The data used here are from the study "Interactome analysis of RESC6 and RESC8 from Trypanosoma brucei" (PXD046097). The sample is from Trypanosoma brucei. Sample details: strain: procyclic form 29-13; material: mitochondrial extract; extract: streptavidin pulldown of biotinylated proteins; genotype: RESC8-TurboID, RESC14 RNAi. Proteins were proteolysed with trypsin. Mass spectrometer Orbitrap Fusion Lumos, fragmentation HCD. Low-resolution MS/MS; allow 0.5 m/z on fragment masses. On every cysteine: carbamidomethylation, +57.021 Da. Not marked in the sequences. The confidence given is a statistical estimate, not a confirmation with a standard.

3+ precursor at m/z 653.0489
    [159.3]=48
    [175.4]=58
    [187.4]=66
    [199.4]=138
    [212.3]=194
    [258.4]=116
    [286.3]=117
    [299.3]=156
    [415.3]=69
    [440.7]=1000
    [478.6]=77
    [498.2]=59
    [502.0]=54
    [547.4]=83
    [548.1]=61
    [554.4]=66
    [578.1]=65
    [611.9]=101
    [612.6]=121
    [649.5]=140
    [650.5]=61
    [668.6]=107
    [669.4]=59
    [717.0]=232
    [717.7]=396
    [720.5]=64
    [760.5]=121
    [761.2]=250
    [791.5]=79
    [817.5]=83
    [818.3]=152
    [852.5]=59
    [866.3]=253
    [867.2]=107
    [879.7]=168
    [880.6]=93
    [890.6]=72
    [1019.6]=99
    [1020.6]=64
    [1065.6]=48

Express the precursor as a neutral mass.
The m/z less the proton mass (1.00728), all multiplied by 3, is 1956.125 Da.

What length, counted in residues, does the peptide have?
Residues: 18.

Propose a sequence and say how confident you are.
LLPNSPLEVDPVGVRPVR
Certainty: 99%
Other possibilities: n/a

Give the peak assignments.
[(440.7, "y8^2"), (866.3, "y16^2"), (717.0, "y13^2"), (879.7, "y8"), (760.5, "y14^2"), (668.6, "y12^2"), (611.9, "y11^2"), (880.6, "y8+i"), (547.4, "y10^2"), (817.5, "y15^2"), (478.6, "y13^3"), (498.2, "y9^2")]

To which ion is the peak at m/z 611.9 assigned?
Ion y11^2 is the peak at m/z 611.9: the last 11 residues (EVDPVGVRPVR), charge 2+.